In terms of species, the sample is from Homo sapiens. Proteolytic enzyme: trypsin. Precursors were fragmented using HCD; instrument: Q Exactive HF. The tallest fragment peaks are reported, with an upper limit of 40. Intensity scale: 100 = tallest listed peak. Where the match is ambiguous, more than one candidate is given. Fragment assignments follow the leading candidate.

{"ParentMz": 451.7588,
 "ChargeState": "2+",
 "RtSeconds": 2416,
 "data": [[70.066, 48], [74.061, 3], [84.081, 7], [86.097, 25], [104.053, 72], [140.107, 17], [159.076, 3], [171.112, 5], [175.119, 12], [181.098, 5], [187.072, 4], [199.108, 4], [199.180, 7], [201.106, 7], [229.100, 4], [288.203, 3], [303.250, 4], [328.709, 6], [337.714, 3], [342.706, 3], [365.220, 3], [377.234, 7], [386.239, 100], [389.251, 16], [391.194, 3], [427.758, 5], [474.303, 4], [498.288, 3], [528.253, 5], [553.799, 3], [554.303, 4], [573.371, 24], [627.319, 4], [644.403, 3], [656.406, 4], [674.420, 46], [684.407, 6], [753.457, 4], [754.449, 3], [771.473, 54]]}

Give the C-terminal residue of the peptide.
R (arginine).

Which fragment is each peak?
175.119 y1 +R | 288.203 y2 +L | 389.251 y3 +T | 573.371 y4 +K[+56.0262] | 674.420 y5 +T | 337.714 y5++ | 771.473 y6 +P | 386.239 y6++ | 229.100 b2 +MP | 656.406 y5-H2O | 328.709 y5-H2O++ | 753.457 y6-H2O | 754.449 y6-NH3 | 377.234 y6-H2O++ | 201.106 a2 | 171.112 int(PT-CO) | 181.098 int(PT-H2O) | 199.108 int(PT) | 70.066 P immonium | 74.061 T immonium | 86.097 L/I immonium | 104.053 M immonium

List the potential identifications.
MPTK[+56.0262]TLR
Assignment confidence: good, 90%

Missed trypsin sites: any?
No, none.